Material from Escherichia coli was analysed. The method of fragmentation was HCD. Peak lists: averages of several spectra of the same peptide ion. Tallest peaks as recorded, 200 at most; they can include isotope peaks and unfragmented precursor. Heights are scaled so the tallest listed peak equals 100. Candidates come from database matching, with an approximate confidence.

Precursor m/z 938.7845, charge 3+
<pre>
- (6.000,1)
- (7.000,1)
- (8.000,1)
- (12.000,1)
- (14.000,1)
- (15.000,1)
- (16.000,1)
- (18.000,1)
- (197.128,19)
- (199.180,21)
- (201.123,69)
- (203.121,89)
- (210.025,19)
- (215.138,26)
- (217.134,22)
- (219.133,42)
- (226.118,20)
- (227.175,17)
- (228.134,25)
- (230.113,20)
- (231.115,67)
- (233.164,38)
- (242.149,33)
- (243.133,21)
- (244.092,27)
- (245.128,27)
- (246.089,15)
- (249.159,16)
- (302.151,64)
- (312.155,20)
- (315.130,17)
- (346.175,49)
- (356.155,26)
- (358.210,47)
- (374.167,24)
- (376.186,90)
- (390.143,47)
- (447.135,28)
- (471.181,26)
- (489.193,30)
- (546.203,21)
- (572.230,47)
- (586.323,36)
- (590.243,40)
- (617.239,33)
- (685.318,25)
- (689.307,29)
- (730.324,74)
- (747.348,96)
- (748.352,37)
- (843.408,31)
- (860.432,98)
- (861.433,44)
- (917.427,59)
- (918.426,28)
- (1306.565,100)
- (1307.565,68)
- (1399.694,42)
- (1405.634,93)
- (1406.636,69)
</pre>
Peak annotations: 219.133: y2, 390.143: b4, 747.348: b7, 860.432: b8, 1306.565: b12, 1405.634: b13, 201.123: y2-H2O, 689.307: y8-H2O, 617.239: b6-NH3, 730.324: b7-NH3, 843.408: b8-NH3, 228.134: internal-GAV, 230.113: internal-TGA, 358.210: internal-PFL, 376.186: internal-FID, 447.135: internal-DSED, 586.323: internal-PFLLD, 748.352: b7 isotope, 861.433: b8 isotope, 1307.565: b12 isotope, 1406.636: b13 isotope
Sequences that fit:
1. SGMNPFLLDSEDVFIDLLTDSGTGAVT	0.60
2. something unlisted	0.40